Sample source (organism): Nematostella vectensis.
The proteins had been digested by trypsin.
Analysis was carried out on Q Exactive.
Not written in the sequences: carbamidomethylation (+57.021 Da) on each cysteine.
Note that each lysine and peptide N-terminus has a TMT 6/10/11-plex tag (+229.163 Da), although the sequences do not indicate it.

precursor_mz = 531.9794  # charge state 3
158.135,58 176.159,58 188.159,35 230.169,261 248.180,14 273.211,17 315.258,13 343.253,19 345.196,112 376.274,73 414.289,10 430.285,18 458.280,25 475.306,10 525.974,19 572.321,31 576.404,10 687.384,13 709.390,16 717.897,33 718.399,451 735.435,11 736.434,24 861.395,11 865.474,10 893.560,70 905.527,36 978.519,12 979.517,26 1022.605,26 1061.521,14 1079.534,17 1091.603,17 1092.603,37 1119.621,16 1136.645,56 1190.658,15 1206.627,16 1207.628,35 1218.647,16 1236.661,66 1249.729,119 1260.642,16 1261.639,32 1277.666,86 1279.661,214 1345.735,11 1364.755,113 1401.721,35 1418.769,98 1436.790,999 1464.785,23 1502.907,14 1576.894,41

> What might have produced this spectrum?
DINECKK
Confidence in the match: 99%

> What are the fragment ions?
mz,ion
230.169,intact tag
345.196,b1
376.274,y1
430.285,a2
458.280,b2
525.974,parent-H2O^3
572.321,b3
861.395,b5
893.560,y3
1022.605,y4
1119.621,y5-NH3
1136.645,y5
1190.658,a6
1218.647,b6
1249.729,y6